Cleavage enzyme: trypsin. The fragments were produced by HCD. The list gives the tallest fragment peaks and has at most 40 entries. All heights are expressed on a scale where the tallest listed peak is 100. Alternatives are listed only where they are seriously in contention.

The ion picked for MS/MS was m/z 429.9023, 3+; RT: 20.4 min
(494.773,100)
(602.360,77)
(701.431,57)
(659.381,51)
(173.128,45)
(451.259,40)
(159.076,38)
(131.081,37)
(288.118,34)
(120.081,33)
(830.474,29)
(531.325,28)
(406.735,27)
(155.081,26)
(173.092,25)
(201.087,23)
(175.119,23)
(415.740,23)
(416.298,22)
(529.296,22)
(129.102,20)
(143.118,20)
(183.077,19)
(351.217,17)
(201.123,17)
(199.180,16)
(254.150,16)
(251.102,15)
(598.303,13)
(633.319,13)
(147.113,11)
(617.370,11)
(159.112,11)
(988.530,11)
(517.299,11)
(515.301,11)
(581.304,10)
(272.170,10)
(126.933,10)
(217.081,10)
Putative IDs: {"EAVSAEVADKIR": 0.99}
PTMs: none
Molecular formula: C54H94N16O20
Calculated mass: 1286.6830 Da
Intensity explained: 60%
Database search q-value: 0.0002
Order not shown by the fragments: E1-A2, K10-I11
Peak identities:
* 494.77 = y9++
* 602.36 = y5
* 701.43 = y6
* 451.26 = y8++
* 159.08 = internal SA
* 131.08 = internal SA-CO
* 288.12 = internal SAE
* 830.47 = y7
* 531.33 = y4
* 406.74 = y7-H2O++
* 173.09 = a2
* 201.09 = b2
* 175.12 = y1
* 415.74 = y7++
* 416.30 = y3
* 183.08 = b2-H2O
* 351.22 = y6++